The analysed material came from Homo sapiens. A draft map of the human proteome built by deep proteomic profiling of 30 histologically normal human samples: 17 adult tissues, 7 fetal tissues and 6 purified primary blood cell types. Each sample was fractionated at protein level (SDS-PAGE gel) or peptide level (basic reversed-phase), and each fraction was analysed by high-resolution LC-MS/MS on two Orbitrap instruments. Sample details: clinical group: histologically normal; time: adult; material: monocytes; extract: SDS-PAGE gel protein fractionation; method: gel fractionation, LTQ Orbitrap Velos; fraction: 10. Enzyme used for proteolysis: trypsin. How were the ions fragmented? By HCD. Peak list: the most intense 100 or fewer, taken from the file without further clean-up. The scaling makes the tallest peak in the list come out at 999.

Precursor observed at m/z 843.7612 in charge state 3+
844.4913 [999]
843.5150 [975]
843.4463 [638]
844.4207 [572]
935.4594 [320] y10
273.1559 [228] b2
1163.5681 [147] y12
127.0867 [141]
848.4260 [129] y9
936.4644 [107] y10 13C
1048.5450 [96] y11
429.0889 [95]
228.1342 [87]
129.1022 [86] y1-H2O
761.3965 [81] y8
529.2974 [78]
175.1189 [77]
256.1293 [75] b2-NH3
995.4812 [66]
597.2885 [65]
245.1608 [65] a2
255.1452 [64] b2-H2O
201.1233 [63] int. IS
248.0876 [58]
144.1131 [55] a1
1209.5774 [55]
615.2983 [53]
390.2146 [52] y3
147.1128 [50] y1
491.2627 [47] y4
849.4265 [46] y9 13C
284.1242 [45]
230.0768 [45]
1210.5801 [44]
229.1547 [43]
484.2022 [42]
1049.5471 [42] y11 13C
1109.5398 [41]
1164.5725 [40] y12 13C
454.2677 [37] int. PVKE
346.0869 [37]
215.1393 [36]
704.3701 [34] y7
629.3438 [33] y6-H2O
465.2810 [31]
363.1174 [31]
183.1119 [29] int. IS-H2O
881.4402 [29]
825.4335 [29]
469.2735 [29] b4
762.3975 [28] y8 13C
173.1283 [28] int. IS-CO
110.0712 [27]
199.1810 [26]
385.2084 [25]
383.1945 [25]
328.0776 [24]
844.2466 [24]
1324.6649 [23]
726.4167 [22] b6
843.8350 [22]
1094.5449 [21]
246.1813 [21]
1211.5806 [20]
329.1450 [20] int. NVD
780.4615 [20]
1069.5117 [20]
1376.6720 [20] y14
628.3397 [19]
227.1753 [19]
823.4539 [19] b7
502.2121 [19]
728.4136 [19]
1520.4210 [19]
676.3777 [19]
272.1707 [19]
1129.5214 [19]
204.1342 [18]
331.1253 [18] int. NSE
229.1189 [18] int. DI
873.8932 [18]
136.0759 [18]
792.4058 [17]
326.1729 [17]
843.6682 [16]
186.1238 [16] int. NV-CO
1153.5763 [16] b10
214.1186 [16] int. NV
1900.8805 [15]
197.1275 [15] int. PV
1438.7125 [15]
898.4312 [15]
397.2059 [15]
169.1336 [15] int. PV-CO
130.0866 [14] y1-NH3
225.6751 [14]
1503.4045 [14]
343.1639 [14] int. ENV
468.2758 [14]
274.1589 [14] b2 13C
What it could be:
- (carb)-KTPVKEPNSENVDISSGGGVTGWK, probability 98%
Chemical formula: C108H173N31O39; Monoisotopic mass: 2528.2507 Da; Backbone bonds with an ion: 14 of 23; Protein match: Ras-related protein Rab-10 (RAB10, P61026); Residues: 173-196; Neutral mass: 2528.262 Da